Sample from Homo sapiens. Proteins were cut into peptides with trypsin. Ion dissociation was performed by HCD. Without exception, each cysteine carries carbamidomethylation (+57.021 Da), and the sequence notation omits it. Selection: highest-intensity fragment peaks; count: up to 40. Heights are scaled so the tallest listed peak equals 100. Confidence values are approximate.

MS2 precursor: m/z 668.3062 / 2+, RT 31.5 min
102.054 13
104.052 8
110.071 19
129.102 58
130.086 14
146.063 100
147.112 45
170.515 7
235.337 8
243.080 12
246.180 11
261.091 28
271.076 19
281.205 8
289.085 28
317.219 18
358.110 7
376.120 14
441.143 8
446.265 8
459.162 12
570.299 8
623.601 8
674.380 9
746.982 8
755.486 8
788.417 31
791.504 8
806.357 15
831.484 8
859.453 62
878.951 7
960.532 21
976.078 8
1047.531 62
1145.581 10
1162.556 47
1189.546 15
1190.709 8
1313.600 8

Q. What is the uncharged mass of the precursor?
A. M = (m/z − 1.00728) × 2 = 1334.598 Da.

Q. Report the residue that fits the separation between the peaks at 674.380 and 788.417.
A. Gap 114.037: asparagine (N), residue mass 114.043.

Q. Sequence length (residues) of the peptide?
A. Residues: 12.

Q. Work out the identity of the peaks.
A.
imm. E	102.054
imm. M	104.052
y1-H2O	129.102
y1-NH3	130.086
a1	146.063
y1	147.112
y2	246.180
a2	261.091
b2-H2O	271.076
b2	289.085
y3	317.219
b3-H2O	358.110
b3	376.120
y4	446.265
b4-H2O	459.162
y6	674.380
y7	788.417
y8	859.453
y10	1047.531
y11	1162.556

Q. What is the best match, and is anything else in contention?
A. (+42.01)-MDSTANEVEAVK
Est. probability: 99%

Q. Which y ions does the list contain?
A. y1, y2, y3, y4, y6, y7, y8, y10 and y11.